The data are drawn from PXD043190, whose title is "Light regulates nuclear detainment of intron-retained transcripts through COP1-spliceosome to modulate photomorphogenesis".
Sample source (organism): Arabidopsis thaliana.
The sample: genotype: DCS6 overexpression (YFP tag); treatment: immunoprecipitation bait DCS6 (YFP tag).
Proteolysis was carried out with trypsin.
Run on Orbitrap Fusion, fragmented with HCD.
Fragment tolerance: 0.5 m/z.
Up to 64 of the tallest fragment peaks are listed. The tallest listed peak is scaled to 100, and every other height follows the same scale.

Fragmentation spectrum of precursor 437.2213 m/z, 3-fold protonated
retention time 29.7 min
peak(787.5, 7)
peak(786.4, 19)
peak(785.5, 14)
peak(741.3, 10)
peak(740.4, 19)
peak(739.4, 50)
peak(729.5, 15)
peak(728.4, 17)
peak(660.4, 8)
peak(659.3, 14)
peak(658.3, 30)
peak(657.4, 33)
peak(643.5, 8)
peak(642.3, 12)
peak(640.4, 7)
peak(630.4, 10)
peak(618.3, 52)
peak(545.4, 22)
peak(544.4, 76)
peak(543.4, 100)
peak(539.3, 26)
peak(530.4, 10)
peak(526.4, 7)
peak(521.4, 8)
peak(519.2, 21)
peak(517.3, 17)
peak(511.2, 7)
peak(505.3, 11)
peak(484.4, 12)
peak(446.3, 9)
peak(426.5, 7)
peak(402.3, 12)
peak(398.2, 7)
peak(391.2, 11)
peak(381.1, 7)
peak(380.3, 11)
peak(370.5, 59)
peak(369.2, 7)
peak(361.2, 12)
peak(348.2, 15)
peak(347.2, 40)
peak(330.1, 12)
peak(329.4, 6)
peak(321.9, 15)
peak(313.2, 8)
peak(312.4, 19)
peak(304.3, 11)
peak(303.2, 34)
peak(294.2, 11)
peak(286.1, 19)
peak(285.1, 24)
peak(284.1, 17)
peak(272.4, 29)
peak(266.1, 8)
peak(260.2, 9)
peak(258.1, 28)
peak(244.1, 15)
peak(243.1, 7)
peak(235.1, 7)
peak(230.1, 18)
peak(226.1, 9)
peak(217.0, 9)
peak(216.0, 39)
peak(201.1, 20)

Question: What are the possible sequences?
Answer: DGGLDIPHSDKR [0.99]

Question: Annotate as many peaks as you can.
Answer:
230.1  b3
303.2  y2
321.9  y5(2+)
370.5  y6(2+)
484.4  y8(2+)
505.3  y4
642.3  y5
739.4  y6
740.4  y6 isotope